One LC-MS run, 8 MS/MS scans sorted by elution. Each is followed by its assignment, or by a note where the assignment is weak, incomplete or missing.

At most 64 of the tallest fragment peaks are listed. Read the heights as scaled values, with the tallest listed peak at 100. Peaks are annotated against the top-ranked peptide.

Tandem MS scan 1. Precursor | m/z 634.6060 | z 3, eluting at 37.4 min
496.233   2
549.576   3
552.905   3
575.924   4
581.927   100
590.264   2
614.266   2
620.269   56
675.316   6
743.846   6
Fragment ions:
  590.264 y9(2+)
  675.316 y11(2+) +GI
  743.846 y12(2+) +H
  496.233 y12(3+)
  549.576 y13(3+) +C(+57.02)
  581.927 y14(3+) +P
Sequence: (+43.01)-DPC(+57.02)HGITC(+57.02)RPQETC(+57.02)K
ID confidence: 0.35
Not ruled out: something else, probability 0.65

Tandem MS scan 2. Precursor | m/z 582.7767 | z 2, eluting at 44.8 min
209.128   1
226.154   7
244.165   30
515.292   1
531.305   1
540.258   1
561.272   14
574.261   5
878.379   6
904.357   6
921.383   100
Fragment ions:
  244.165 y2 +PK
  515.292 y4 +RD
  921.383 b7
  226.154 y2-H2O
  904.357 b7-NH3
  574.261 precursor-NH3(2+)
Sequence: (+43.01)-FGLC(+57.02)ERDPK
ID confidence: 0.35
Not ruled out: something else, probability 0.65

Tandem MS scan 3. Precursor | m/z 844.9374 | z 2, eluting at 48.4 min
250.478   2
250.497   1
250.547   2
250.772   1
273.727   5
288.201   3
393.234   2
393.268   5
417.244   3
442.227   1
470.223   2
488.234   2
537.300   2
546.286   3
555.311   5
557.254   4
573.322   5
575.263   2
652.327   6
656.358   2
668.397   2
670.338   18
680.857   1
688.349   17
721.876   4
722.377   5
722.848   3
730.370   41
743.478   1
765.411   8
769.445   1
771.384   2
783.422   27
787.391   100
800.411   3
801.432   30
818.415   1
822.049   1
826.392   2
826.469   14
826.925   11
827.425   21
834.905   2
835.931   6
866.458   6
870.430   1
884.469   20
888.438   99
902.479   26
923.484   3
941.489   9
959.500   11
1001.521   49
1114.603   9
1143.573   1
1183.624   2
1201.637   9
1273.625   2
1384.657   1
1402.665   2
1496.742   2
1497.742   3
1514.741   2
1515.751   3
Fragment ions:
  288.201 y2 +IR
  417.244 y3 +E
  546.286 y4 +E
  730.370 y6 +PS
  787.391 y7 +G
  888.438 y8 +T
  1001.521 y9 +I
  1114.603 y10 +L
  1201.637 y11 +S
  488.234 b5
  575.263 b6 +S
  688.349 b7 +L
  801.432 b8 +I
  902.479 b9 +T
  959.500 b10 +G
  1514.741 b15
  870.430 y8-H2O
  1183.624 y11-H2O
  721.876 y14-H2O(2+)
  470.223 b5-H2O
  557.254 b6-H2O
  670.338 b7-H2O
  783.422 b8-H2O
  884.469 b9-H2O
  941.489 b10-H2O
  1496.742 b15-H2O
  835.931 precursor-H2O(2+)
  722.377 y14-H2O(2+) M+1
  1497.742 b15-H2O M+1
  1515.751 b15 M+1
Sequence: LDTGTSLITGPSEEIR
ID confidence: 0.99

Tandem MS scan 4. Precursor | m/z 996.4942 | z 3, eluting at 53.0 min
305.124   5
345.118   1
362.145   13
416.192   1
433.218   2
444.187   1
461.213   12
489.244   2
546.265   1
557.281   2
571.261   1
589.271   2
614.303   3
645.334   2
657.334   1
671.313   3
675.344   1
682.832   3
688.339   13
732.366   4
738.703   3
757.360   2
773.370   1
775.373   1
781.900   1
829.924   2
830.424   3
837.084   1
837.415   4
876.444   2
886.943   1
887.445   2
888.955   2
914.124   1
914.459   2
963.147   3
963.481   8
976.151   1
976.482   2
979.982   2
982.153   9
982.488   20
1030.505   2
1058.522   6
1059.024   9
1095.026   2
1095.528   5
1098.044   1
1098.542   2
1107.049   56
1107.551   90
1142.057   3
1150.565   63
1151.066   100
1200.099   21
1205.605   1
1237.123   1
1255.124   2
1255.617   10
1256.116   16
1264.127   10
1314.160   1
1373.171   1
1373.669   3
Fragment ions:
  773.370 y5
  557.281 y8(2+) +PSR
  614.303 y9(2+) +N
  682.832 y10(2+) +H
  732.366 y11(2+) +V
  781.900 y12(2+) +V
  1058.522 y17(2+)
  1107.049 y18(2+) +P
  1150.565 y19(2+) +S
  1200.099 y20(2+) +V
  1264.127 y21(2+) +Q
  914.124 y24(3+) +GGV
  963.147 y25(3+) +F
  305.124 b3 +(+43.01)-GFG
  362.145 b4 +G
  461.213 b5 +V
  589.271 b6 +Q
  688.339 b7 +V
  775.373 b8 +S
  1098.044 y18-H2O(2+)
  1098.542 y18-NH3(2+)
  1142.057 y19-NH3(2+)
  1255.124 y21-H2O(2+)
  1255.617 y21-NH3(2+)
  571.261 b6-H2O
  671.313 b7-NH3
  757.360 b8-H2O
  433.218 a5
  914.459 y24(3+) M+1
  963.481 y25(3+) M+1
  1059.024 y17(2+) M+1
  1107.551 y18(2+) M+1
  1151.066 y19(2+) M+1
  1256.116 y21-NH3(2+) M+1
Sequence: (+43.01)-GFGGVQVSPPNENVVVHNPSRPWWER
ID confidence: 0.85
Not ruled out: something else, probability 0.15

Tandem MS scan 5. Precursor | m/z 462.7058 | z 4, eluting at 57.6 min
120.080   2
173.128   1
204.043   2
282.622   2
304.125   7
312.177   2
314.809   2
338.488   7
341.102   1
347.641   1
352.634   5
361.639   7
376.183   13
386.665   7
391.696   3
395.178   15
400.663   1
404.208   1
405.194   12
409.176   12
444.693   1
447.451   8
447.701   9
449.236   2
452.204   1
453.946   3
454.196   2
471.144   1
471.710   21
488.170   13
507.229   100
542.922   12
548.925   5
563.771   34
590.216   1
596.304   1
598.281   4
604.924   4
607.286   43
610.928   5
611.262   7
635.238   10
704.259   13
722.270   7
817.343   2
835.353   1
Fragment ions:
  312.177 y2 +HR
  449.236 y3 +H
  596.304 y4 +F
  391.696 y5(2+) +W
  471.710 y6(2+) +C(+57.02)
  314.809 y6(3+)
  507.229 y7(2+) +A
  338.488 y7(3+)
  563.771 y8(2+) +L
  376.183 y8(3+)
  607.286 y9(2+) +S
  405.194 y9(3+)
  548.925 y12(3+) +HFF
  204.043 b1 +(+43.01)-C(+57.02)
  341.102 b2 +H
  488.170 b3 +F
  635.238 b4 +F
  722.270 b5 +S
  361.639 b5(2+)
  835.353 b6 +L
  598.281 y9-H2O(2+)
  704.259 b5-H2O
  352.634 b5-H2O(2+)
  817.343 b6-H2O
  409.176 b6-H2O(2+)
  444.693 b7-H2O(2+)
  120.080 Imm-F
Sequence: (+43.01)-C(+57.02)HFFSLAC(+57.02)WFHHR
ID confidence: 0.90

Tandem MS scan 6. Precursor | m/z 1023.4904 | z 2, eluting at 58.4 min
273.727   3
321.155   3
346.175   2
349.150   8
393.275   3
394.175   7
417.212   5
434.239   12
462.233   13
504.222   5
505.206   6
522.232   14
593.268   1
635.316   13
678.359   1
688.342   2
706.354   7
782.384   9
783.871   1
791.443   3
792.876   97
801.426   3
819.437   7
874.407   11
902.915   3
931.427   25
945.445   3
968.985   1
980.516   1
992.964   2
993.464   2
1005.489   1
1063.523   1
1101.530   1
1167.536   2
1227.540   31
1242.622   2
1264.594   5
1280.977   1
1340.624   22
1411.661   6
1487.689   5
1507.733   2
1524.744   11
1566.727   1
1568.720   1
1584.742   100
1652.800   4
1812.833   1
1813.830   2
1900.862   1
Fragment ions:
  394.175 y3 +C(+57.02)SK
  522.232 y4 +Q
  635.316 y5 +I
  782.384 y6 +F
  945.445 y7 +Y
  1227.540 y10 +N(-17.03)GQ
  1340.624 y11 +L
  1487.689 y12 +F
  1584.742 y13 +P
  792.876 y13(2+)
  874.407 y14(2+) +Y
  902.915 y15(2+) +G
  931.427 y16(2+) +G
  462.233 b5
  706.354 b7 +PF
  819.437 b8 +L
  1101.530 b11 +N(-17.03)GQ
  1264.594 b12 +Y
  1411.661 b13 +F
  1524.744 b14 +I
  1652.800 b15 +Q
  1812.833 b16 +C(+57.02)
  504.222 y4-H2O
  505.206 y4-NH3
  1566.727 y13-H2O
  783.871 y13-H2O(2+)
  688.342 b7-H2O
  801.426 b8-H2O
  434.239 a5
  678.359 a7
  791.443 a8
  349.150 internal GQY
  1813.830 b16 M+1
Sequence: AIGGYPFLN(-17.03)GQYFIQC(+57.02)SK
ID confidence: 0.65
Not ruled out: AIGGYPFLNGQ(-17.03)YFIQC(+57.02)SK, probability 0.10; something else, probability 0.25
The fragments leave the site open.

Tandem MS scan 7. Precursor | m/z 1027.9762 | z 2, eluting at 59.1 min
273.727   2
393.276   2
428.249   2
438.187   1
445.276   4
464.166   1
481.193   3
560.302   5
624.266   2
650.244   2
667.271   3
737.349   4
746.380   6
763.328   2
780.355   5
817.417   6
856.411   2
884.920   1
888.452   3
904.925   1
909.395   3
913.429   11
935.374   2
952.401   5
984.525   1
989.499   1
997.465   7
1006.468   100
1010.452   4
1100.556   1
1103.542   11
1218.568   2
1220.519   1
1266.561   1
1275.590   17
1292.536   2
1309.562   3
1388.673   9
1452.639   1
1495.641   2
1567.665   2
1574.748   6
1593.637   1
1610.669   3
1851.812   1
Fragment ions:
  445.276 y4
  560.302 y5 +D
  746.380 y6 +W
  817.417 y7 +A
  888.452 y8 +A
  989.499 y9 +T
  1103.542 y10 +N
  1218.568 y11 +D
  1275.590 y12 +G
  1388.673 y13 +L
  1574.748 y14 +W
  856.411 y15(2+) +H
  884.920 y16(2+) +G
  913.429 y17(2+) +G
  481.193 b4
  667.271 b5 +W
  780.355 b6 +L
  952.401 b8 +GD
  1309.562 b12
  1495.641 b13 +W
  1610.669 b14 +D
  1851.812 b16 +QL
  428.249 y4-NH3
  904.925 y17-NH3(2+)
  1220.519 b11-H2O
  1292.536 b12-NH3
  1593.637 b14-NH3
  438.187 internal GGHW
Sequence: (+43.01)-WGGHWLGDNTAAWDQLGK
ID confidence: 0.70
Not ruled out: something else, probability 0.30

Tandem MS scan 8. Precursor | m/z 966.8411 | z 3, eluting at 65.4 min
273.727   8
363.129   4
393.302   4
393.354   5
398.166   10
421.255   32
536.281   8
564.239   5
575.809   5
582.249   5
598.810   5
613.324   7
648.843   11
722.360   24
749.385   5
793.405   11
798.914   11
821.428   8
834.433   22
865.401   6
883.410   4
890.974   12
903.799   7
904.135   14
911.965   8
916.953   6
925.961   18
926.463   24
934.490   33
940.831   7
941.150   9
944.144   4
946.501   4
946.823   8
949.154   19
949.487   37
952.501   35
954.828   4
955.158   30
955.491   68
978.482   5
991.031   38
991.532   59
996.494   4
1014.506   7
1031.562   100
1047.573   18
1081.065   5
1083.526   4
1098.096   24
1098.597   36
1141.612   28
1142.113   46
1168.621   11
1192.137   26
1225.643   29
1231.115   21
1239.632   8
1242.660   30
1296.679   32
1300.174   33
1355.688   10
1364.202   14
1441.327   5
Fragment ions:
  421.255 y3 +FVR
  536.281 y4 +D
  722.360 y5 +W
  821.428 y6 +V
  1031.562 y8 +PL
  1168.621 y9 +H
  1225.643 y10 +G
  613.324 y10(2+)
  1296.679 y11 +A
  648.843 y11(2+)
  798.914 y14(2+) +SNV
  834.433 y15(2+) +A
  890.974 y16(2+) +I
  991.031 y18(2+) +IS
  1047.573 y19(2+) +I
  1098.096 y20(2+) +T
  1141.612 y21(2+) +S
  1192.137 y22(2+) +T
  1242.660 y23(2+) +T
  1300.174 y24(2+) +D
  1364.202 y25(2+) +Q
  1239.632 b23(2+)
  575.809 y9-H2O(2+)
  1355.688 y25-NH3(2+)
  398.166 b3-NH3
  1014.506 b9-NH3
  793.405 b15-NH3(2+)
  925.961 b18-NH3(2+)
  1231.115 b23-NH3(2+)
  926.463 b18-NH3(2+) M+1
  991.532 y18(2+) M+1
  1098.597 y20(2+) M+1
  1142.113 y21(2+) M+1
Sequence: (+43.01)-KQDTTSTIISIASNVAGHPLVWDFVR
ID confidence: 0.70
Not ruled out: K(+43.01)QDTTSTIISIASNVAGHPLVWDFVR, probability 0.20
The fragments leave the site open.

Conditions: Sample: Mus musculus. Recorded for this sample: genotype: humanized sickle cell disease (Townes); material: urinary exosomes. The protein sample was treated with trypsin for digestion. Instrument = LTQ Orbitrap; fragmentation = CID.